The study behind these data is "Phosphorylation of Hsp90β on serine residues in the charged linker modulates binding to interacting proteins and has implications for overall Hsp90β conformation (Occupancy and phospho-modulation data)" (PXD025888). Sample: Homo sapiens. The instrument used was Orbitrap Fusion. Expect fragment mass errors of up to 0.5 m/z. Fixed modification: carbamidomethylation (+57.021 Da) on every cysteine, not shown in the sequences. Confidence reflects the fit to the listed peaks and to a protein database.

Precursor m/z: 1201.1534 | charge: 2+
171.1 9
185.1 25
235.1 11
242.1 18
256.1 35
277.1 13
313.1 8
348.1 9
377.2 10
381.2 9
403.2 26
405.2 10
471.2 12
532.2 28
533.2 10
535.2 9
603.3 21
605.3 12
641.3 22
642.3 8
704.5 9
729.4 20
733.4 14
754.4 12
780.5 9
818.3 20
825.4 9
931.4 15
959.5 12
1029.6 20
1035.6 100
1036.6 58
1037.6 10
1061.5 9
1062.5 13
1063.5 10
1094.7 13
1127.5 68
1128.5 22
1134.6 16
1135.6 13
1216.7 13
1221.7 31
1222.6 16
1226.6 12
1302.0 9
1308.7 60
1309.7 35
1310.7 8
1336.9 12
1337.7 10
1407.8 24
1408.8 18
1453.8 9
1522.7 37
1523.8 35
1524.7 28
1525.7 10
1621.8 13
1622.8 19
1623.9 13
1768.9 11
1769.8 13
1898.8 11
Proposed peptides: {"GIAYVEFVDVSSVPLAIGLTGQR(+10.01)": "confident"}
Elemental formula: C103[13C]6H175N23[15N]4O33
Mass error: -0.2 ppm
Cleavages seen: 17 of 22
Protein match: RNA-binding protein 39 (RBM39, Q14498)
Residues: 195-217
Species: Homo sapiens
Measured neutral mass: 2400.292 Da
What each peak is: 185.1: y1, 313.1: y2, 471.2: y4, 641.3: y6, 754.4: y7, 825.4: y8, 1035.6: y10, 1134.6: y11, 1221.7: y12, 1308.7: y13, 1407.8: y14, 704.5: y14^2+, 1522.7: y15, 1621.8: y16, 1768.9: y17, 171.1: b2, 242.1: b3, 405.2: b4, 780.5: b7, 377.2: a4, 605.3: a6, 642.3: y6 13C, 1036.6: y10 13C, 1135.6: y11 13C, 1222.6: y12 13C, 1309.7: y13 13C, 1408.8: y14 13C, 1523.8: y15 13C, 1769.8: y17 13C